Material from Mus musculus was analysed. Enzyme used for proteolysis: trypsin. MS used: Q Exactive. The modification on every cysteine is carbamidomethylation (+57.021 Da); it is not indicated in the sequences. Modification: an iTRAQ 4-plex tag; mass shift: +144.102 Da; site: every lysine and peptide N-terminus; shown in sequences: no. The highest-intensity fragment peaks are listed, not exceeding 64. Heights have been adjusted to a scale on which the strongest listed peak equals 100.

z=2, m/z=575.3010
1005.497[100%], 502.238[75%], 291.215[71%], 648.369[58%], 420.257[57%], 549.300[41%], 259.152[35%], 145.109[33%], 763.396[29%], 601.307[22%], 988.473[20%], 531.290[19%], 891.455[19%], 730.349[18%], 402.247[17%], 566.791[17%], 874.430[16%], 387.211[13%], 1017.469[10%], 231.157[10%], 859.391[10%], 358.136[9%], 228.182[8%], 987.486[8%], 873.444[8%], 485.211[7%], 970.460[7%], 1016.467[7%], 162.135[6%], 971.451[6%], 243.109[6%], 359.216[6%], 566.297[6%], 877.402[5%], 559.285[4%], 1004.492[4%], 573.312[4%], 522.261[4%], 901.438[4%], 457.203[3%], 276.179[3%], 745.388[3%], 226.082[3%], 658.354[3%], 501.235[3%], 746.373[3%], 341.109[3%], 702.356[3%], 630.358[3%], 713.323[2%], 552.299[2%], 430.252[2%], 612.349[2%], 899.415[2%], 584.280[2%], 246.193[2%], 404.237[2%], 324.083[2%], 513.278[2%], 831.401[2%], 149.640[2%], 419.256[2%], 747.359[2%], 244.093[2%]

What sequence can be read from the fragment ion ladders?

With a charge of 2+, the precursor at m/z 575.3010 amounts to 1148.587 Da as a neutral molecule.

From the C-terminus, the y series, with water plus one proton (19.018) as its origin:
y1 291.215: +272.197 = K(+144.10)
y2 420.257: +129.042 = E
y3 549.300: +129.043 = E
y4 648.369: +99.069 = V
y5 763.396: +115.027 = D
y6 891.455: +128.059 = Q
Going from the last y ion to the whole peptide (MH+): 258.14 = N with the terminal +144.10

b series | from N-terminus | start H+ (1.007):
b1 259.152: +258.145 = N with the terminal +144.10
b2 387.211: +128.059 = Q
b3 502.238: +115.027 = D
b4 601.307: +99.069 = V
b5 730.349: +129.042 = E
b6 859.391: +129.042 = E
From the final b ion to the whole peptide (MH+ minus water): 272.19 = K(+144.10)

Sequence matched: NQDVEEK (theoretical mass 1148.592 Da).

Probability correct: 0.99
Identified fragments: 145.109 (whole tag), 231.157 (a1), 244.093 (QD internal), 259.152 (b1), 291.215 (y1), 359.216 (a2), 387.211 (b2), 402.247 (y2-H2O), 420.257 (y2), 485.211 (b3-NH3), 502.238 (b3), 531.290 (y3-H2O), 549.300 (y3), 566.297 (precursor-H2O++), 566.791 (precursor-NH3++), 573.312 (a4), 584.280 (b4-NH3), 601.307 (b4), 630.358 (y4-H2O), 648.369 (y4), 702.356 (a5), 713.323 (b5-NH3), 730.349 (b5), 745.388 (y5-H2O), 746.373 (y5-NH3), 763.396 (y5), 831.401 (a6), 859.391 (b6), 873.444 (y6-H2O), 874.430 (y6-NH3), 891.455 (y6)